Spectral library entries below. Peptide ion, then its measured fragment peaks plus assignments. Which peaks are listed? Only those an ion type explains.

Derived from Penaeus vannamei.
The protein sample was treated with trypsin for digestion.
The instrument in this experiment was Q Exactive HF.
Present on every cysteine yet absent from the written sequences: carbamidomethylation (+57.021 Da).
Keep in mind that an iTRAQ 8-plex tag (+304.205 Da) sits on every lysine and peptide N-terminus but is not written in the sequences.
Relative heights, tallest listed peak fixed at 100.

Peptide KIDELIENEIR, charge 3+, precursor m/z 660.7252
102.056 | 35 imm(E);
175.120 | 98 y1;
288.203 | 92 y2;
369.259 | 94 b1++;
425.800 | 32 b2++;
483.315 | 100 b3++;
531.293 | 29 y4;
547.837 | 44 b4++;
604.380 | 60 b5++;
725.441 | 19 b7++;
773.422 | 32 y6;
838.483 | 62 b9-NH3++;
846.991 | 23 b9++;
886.507 | 23 y7;
1015.546 | 52 y8;
1130.566 | 29 y9;
1243.658 | 28 y10
Probability: 99%

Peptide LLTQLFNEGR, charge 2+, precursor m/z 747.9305
102.056 | 7 imm(E);
158.093 | 8 y1-NH3;
175.119 | 23 y1;
232.140 | 35 y2;
305.210 | 34 cleaved tag;
390.299 | 23 a1;
418.294 | 100 b1;
458.197 | 7 y4-NH3;
475.227 | 8 y4;
531.379 | 30 b2;
622.289 | 13 y5;
735.373 | 14 y6;
739.421 | 8 prec-NH3++;
760.483 | 16 b4;
863.435 | 14 y7;
873.574 | 8 b5;
964.485 | 37 y8;
1077.569 | 72 y9
Probability: 99%

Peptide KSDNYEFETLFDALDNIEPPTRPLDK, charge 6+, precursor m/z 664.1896
102.055 | 11 imm(E);
136.076 | 7 imm(Y);
187.144 | 5 internal-TL-CO;
215.140 | 3 internal-TL;
230.077 | 4 internal-DN;
263.103 | 8 internal-FD;
277.117 | 4 internal-EF;
300.152 | 4 internal-DAL;
305.210 | 6 cleaved tag;
334.140 | 7 internal-FDA;
343.162 | 4 internal-LDN;
369.258 | 7 b1++;
409.916 | 17 y8+++;
451.316 | 21 y1;
470.287 | 9 b3++;
527.309 | 13 b4++;
565.844 | 20 y7++;
605.860 | 4 y8-NH3++;
608.840 | 13 b5++;
614.370 | 100 y8++;
661.423 | 3 y3-H2O;
669.885 | 6 y9-H2O++;
673.362 | 48 b6++;
678.893 | 17 y9++;
746.896 | 19 b7++;
776.487 | 4 y4;
811.417 | 20 b8++;
849.967 | 5 y12++;
852.937 | 29 b9-H2O++;
861.941 | 16 b9++;
909.479 | 5 b10-H2O++;
918.483 | 4 b10++;
933.521 | 4 y14-NH3++;
1049.530 | 8 b12++
Probability: 99%

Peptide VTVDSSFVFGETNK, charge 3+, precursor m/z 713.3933
102.055 | 27 imm(E);
316.151 | 18 internal-TVD;
404.278 | 86 b1;
451.315 | 98 y1;
505.328 | 32 b2;
565.359 | 67 y2;
604.398 | 31 b3;
666.407 | 66 y3;
719.423 | 45 b4;
795.448 | 17 y4;
806.459 | 20 b5;
852.471 | 74 y5;
875.475 | 100 b6-H2O;
893.486 | 72 b6;
999.542 | 45 y6;
1012.558 | 22 a7;
1022.545 | 57 b7-H2O;
1040.556 | 85 b7;
1139.620 | 47 b8
Probability: 99%